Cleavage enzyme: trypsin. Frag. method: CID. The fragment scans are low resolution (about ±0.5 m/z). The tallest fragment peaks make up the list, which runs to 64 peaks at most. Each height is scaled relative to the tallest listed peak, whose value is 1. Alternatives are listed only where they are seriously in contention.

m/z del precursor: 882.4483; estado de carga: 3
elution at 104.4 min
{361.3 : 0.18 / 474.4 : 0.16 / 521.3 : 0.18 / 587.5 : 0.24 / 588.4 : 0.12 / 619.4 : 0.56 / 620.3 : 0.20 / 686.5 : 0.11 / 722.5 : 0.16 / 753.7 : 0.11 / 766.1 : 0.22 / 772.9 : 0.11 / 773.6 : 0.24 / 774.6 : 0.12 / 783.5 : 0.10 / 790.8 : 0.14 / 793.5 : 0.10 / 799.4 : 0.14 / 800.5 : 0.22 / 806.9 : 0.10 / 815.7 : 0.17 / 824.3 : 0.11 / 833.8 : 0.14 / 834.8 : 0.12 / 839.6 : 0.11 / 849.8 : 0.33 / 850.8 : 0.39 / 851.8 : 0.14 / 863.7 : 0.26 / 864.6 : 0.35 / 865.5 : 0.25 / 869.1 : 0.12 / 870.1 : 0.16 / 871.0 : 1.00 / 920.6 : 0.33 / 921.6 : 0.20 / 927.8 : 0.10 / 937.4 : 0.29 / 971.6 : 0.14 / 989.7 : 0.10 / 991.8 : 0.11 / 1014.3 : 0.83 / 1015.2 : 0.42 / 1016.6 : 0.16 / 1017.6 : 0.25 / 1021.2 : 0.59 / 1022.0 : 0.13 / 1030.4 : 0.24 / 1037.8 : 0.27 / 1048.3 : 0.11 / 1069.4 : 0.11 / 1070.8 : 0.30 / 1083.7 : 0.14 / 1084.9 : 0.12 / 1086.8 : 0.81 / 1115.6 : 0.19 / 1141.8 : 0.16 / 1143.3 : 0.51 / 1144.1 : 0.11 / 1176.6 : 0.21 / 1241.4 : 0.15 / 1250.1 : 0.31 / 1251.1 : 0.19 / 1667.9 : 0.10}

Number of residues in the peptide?
Peptide length = 25 residues.

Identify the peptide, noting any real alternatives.
  APS(ph)VALPTAQVSTDSGYFSVLLDVK (probable, 90%)

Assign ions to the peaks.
{"y3": 361.3, "y4": 474.4, "b6-H3PO4": 521.3, "y5": 587.5, "y5 isotope": 588.4, "b6": 619.4, "b6 isotope": 620.3, "y6": 686.5, "y13 2+": 722.5, "b15 2+": 753.7, "y14 2+": 766.1, "b16-H2O 2+": 772.9, "y7": 773.6, "y7 isotope": 774.6, "b8-H2O": 799.4, "y15 2+": 815.7, "p-H3PO4 3+": 849.8, "b17 2+": 863.7, "y8": 920.6, "y8 isotope": 921.6, "b18 2+": 937.4, "b19-H2O 2+": 971.6, "y19 2+": 1014.3, "b10": 1016.6, "b11-H3PO4": 1017.6, "b20-H2O 2+": 1021.2, "b20 2+": 1030.4, "b21-H3PO4 2+": 1037.8, "y20 2+": 1070.8, "y9": 1083.7, "b21 2+": 1086.8, "b11": 1115.6, "b22 2+": 1143.3, "b24-H2O 2+": 1241.4, "b24 2+": 1250.1}